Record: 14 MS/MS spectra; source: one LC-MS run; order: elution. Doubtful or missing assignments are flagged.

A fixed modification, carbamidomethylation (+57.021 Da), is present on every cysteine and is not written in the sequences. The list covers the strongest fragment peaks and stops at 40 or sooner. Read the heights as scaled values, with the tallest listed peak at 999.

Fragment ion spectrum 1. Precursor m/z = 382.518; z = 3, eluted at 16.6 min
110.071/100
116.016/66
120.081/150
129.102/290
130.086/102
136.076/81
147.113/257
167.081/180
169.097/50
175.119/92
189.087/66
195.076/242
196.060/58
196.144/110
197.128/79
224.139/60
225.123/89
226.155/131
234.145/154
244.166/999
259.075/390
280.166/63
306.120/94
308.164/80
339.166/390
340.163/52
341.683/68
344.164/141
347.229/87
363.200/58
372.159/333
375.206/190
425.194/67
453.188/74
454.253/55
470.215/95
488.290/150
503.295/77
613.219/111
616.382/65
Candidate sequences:
#1 EGHFCPALSK, high, 90%
Annotated peaks: y1 +K (147.113); y2 +S (234.145); y3 +L (347.229); y1-H2O (129.102); y1-NH3 (130.086); b3-H2O (306.120); b4-H2O (453.188); b5-H2O (613.219); Imm-H (110.071); Imm-F (120.081)

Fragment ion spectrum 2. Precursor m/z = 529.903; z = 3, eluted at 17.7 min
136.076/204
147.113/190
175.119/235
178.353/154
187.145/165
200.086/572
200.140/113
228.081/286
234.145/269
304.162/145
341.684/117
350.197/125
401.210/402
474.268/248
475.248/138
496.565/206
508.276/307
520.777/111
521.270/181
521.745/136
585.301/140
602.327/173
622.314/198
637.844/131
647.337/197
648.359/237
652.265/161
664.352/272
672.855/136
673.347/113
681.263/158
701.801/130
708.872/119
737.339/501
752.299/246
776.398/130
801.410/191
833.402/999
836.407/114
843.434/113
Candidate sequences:
#1 NHNADEAVDFYHR, very high, 99%
Annotated peaks: y1 +R (175.119); y3 +YH (475.248); y4 +F (622.314); y5 +D (737.339); y6 +V (836.407); b6 (681.263); b7 +A (752.299); Imm-Y (136.076)

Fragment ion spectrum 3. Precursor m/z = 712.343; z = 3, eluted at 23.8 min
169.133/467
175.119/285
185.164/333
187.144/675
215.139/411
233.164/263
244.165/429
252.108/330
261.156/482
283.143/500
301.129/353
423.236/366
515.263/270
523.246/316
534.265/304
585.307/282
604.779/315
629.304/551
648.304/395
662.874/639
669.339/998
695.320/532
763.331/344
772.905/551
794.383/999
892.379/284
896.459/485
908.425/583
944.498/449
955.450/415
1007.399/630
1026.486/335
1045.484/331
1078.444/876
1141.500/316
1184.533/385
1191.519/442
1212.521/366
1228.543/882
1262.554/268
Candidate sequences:
#1 RKDTVCIALADETCEEPK, high, 90%
Annotated peaks: y2 +PK (244.165); y6 (763.331); y7 +E (892.379); y8 +D (1007.399); y9 +A (1078.444); y10 +L (1191.519); y11 +A (1262.554); b8 (944.498)

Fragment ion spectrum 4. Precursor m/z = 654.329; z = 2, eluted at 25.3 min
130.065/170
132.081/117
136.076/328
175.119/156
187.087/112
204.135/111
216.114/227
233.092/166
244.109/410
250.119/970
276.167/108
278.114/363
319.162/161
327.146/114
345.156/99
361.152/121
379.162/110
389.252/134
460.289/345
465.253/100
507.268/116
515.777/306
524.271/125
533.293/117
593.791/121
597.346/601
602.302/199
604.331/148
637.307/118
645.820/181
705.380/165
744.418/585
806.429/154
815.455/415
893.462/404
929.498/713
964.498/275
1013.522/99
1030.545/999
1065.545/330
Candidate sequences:
#1 NYTNAFHALTR, very high, 99%
Annotated peaks: y1 +R (175.119); y2 +T (276.167); y3 +L (389.252); y4 +A (460.289); y5 +H (597.346); y6 +F (744.418); y7 +A (815.455); y8 +N (929.498); y8^2 (465.253); y9 +T (1030.545); y9^2 (515.777); b2 +NY (278.114); b3 +T (379.162); y9-NH3 (1013.522); y9-NH3^2 (507.268); b3-H2O (361.152); a2 (250.119); precursor-NH3^2 (645.820); Imm-Y (136.076)
Probably co-isolated: GWTASTTATIDGK, charge 2, m/z 654.83; its peaks: y2 (204.135); b2 (244.109); y3 (319.162); b3 (345.156); y5 (533.293); y6 (604.331); y7 (705.380); y8 (806.429); y9 (893.462); y10 (964.498); y11 (1065.545)

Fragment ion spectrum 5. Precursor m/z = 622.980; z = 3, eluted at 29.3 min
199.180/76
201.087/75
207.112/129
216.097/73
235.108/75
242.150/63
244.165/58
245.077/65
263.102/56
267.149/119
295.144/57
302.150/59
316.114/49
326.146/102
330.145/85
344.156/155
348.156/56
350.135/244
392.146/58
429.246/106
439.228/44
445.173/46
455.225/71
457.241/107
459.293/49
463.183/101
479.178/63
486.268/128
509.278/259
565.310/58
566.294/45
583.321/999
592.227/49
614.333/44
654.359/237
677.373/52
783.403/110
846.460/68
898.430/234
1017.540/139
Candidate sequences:
#1 FFVQTNLEENDAPSKK, low, 60%
#2 anything else, low, 40%
Annotated peaks: y4 (459.293); b2 +FF (295.144); a2 (267.149)

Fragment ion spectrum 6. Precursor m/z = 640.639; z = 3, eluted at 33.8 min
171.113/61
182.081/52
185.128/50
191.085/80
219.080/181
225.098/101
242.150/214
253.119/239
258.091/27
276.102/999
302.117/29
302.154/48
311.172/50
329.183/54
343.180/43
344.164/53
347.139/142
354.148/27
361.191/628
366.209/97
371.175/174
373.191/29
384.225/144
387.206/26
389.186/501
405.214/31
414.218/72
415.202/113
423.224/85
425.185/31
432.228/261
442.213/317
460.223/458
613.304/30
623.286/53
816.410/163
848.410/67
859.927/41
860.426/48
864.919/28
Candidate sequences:
#1 HSPFFAGYRPQFYM[Oxidation]R, low, 60%
#2 anything else, low, 40%
Annotated peaks: y13^2 (848.410); b2 +HS (225.098); b6^2 (344.164); y13-CH4SO^2 (816.410)

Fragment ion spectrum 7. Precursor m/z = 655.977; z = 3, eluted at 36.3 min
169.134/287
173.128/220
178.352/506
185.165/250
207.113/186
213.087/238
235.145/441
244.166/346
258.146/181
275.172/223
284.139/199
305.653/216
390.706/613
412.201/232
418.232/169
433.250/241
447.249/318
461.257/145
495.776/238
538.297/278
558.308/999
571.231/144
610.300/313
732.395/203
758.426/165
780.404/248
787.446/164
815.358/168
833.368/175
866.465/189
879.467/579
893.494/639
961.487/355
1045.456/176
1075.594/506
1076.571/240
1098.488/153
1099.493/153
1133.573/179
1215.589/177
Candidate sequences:
#1 VYCTHTAPDYSLPWQK, high, 90%
Annotated peaks: y2 +QK (275.172); y3 +W (461.257); y4 +P (558.308); y6 +SL (758.426); y9 +PDY (1133.573); b7 (833.368); b9 +PD (1045.456); y2-NH3 (258.146); b7-H2O (815.358); a2 (235.145); int(PWQ) (412.201)
Probably co-isolated: KGGTEHLGLPVFNTVAEAK, charge 3, m/z 656.69; its peaks: y4 (418.232); b6 (610.300); y7 (732.395); b8 (780.404); y8 (879.467); b9 (893.494); y10 (1075.594)

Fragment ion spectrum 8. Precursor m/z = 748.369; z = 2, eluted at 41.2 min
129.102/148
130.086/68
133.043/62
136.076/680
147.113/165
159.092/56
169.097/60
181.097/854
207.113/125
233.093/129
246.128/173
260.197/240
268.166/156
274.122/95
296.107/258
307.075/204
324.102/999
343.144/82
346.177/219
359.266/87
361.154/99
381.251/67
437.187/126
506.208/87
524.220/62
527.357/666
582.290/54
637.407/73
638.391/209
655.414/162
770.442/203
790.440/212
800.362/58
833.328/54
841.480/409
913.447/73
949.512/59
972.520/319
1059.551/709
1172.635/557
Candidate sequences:
#1 YCLSMADQPAVLK, very high, 99%
Annotated peaks: y1 +K (147.113); y2 +L (260.197); y3 +V (359.266); y5 +PA (527.357); y6 +Q (655.414); y7 +D (770.442); y8 +A (841.480); y9 +M (972.520); y10 +S (1059.551); y11 +L (1172.635); b2 +YC (324.102); b3 +L (437.187); b4 +S (524.220); y1-H2O (129.102); y1-NH3 (130.086); y6-NH3 (638.391); b4-H2O (506.208); a2 (296.107); int(PA) (169.097); int(CL-CO) (246.128); int(PAV) (268.166); int(CL) (274.122); int(CLS-H2O) (343.144); int(CLS) (361.154); int(PAVL) (381.251); Imm-C(cam) (133.043); Imm-Y (136.076)

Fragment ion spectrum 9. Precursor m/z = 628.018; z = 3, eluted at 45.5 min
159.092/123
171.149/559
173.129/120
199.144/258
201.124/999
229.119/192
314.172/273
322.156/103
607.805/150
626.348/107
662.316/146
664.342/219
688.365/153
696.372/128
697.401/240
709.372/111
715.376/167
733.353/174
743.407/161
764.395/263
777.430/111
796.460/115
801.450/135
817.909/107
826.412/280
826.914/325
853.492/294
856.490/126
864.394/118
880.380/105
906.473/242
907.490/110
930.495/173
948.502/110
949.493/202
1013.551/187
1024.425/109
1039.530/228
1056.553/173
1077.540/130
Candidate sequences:
#1 RLNLEAVGVELDQAGAVK, high, 90%
Annotated peaks: y7 (688.365); y8 +L (801.450); y9 +E (930.495); b6 (697.401); b8 +VG (853.492)

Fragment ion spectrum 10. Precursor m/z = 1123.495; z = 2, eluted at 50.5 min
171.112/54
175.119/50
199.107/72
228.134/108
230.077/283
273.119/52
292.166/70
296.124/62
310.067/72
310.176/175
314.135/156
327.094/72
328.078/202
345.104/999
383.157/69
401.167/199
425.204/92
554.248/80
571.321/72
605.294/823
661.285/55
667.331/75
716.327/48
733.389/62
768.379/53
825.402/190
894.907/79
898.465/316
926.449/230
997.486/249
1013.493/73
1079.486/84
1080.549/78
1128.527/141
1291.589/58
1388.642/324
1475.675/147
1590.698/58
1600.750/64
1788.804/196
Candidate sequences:
#1 DNDLPTDSPYMATGTLEDYK, very high, 99%
Annotated peaks: y2 +YK (310.176); y3 +D (425.204); y4 +E (554.248); y5 +L (667.331); y6 +T (768.379); y7 +G (825.402); y8 +T (926.449); y9 +A (997.486); y10 +M (1128.527); y11 +Y (1291.589); y12 +P (1388.642); y13 +S (1475.675); y14 +D (1590.698); y16 +PT (1788.804); y16^2 (894.907); b2 +DN (230.077); b3 +D (345.104); y2-H2O (292.166); b3-H2O (327.094); b3-NH3 (328.078); int(PT-CO) (171.112); int(PT) (199.107); int(PTD-H2O) (296.124); int(PTD) (314.135); int(PTDS) (401.167); int(PTDSPY) (661.285)

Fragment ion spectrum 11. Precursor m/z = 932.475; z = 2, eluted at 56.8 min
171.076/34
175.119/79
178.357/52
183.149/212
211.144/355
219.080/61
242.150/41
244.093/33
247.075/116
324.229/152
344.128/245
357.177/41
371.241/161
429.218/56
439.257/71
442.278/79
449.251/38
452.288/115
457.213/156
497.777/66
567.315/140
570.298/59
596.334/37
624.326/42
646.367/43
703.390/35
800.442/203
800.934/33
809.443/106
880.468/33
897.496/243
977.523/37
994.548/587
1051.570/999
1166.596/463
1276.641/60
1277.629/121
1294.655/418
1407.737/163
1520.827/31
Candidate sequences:
#1 DMPLLQDGPPPGGFAPVR, very high, 99%
Annotated peaks: y1 +R (175.119); y3 +PV (371.241); y4 +A (442.278); y6 +GF (646.367); y7 +G (703.390); y8 +P (800.442); y9 +P (897.496); y9^2 (449.251); y10 +P (994.548); y10^2 (497.777); y11 +G (1051.570); y12 +D (1166.596); y13 +Q (1294.655); y14 +L (1407.737); y15 +L (1520.827); y16^2 +P (809.443); b2 +DM (247.075); b3 +P (344.128); b4 +L (457.213); b5 +L (570.298); y9-NH3 (880.468); y10-NH3 (977.523); y13-H2O (1276.641); y13-NH3 (1277.629); y16-NH3^2 (800.934); a2 (219.080); a4 (429.218); int(PL-CO) (183.149); int(PL) (211.144); int(LQ) (242.150); int(QD) (244.093); int(PLL) (324.229); int(LQD) (357.177); int(PLLQ) (452.288); int(PLLQD) (567.315)

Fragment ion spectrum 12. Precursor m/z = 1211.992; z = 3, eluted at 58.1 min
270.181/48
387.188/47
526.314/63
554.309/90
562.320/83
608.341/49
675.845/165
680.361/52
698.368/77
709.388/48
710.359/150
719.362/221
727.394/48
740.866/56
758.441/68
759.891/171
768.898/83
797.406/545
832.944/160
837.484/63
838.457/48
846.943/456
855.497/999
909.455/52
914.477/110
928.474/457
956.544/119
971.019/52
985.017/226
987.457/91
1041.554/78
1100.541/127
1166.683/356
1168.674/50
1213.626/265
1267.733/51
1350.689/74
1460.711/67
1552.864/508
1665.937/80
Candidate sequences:
#1 IVGFHGSSSDLIHSVGVYIIPSTTPLTPPVSGGLTK, very high, 99%
Annotated peaks: y6 (562.320); y8 +PV (758.441); y9 +P (855.497); y10 +T (956.544); y12 +PL (1166.683); y13 +T (1267.733); y16 +PST (1552.864); y17 +I (1665.937); b3 +IVG (270.181); b5 +FH (554.309); b7 +GS (698.368); b10 +SSD (987.457); b11 +L (1100.541); b12 +I (1213.626); b13 +H (1350.689); b13^2 (675.845); b14^2 +S (719.362); b15^2 +V (768.898); b16^2 +G (797.406); b17^2 +V (846.943); b18^2 +Y (928.474); b19^2 +I (985.017); b20^2 +I (1041.554); y9-H2O (837.484); y11-H2O^2 (526.314); b7-H2O (680.361); b14-H2O^2 (710.359); b15-H2O^2 (759.891); int(PSTT) (387.188)

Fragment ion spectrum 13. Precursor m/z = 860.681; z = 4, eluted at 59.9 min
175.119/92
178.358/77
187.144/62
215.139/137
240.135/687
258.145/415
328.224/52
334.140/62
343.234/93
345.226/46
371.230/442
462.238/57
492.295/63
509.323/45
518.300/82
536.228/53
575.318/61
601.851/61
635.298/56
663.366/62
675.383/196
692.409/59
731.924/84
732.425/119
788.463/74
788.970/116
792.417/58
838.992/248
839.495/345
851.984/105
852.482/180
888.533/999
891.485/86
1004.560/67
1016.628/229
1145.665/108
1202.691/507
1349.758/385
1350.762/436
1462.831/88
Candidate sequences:
#1 ALRPGGVVCTQAESLWLHMDIIEDIVSNCR, low, 60%
#2 anything else, low, 40%
Annotated peaks: y1 +R (175.119); y4 +SNC (536.228); y5 +V (635.298)

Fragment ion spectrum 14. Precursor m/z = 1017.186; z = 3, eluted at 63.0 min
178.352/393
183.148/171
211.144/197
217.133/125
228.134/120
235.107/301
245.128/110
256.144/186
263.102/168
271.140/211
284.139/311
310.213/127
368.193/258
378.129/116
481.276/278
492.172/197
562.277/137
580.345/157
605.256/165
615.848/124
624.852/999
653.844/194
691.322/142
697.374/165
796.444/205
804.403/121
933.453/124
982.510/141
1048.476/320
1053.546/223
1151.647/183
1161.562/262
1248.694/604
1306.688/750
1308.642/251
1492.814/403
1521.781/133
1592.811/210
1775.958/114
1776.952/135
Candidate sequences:
#1 DFDNIAEVELGAPWPFPPLEATATLAHK, high, 90%
Annotated peaks: y11 (1151.647); y12 +P (1248.694); y12^2 (624.852); y14 +PF (1492.814); y16 +PW (1775.958); b2 +DF (263.102); b3 +D (378.129); b4 +N (492.172); b5 +I (605.256); y12-H2O^2 (615.848); a2 (235.107); y16 iso1 (1776.952)

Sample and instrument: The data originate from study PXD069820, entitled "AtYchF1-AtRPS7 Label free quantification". Organism: Arabidopsis thaliana. The sample: material: whole seedlings; time: 11 days old. The proteins were cleaved with trypsin. Instrument used: Orbitrap Fusion Lumos. Fragmentation used: HCD.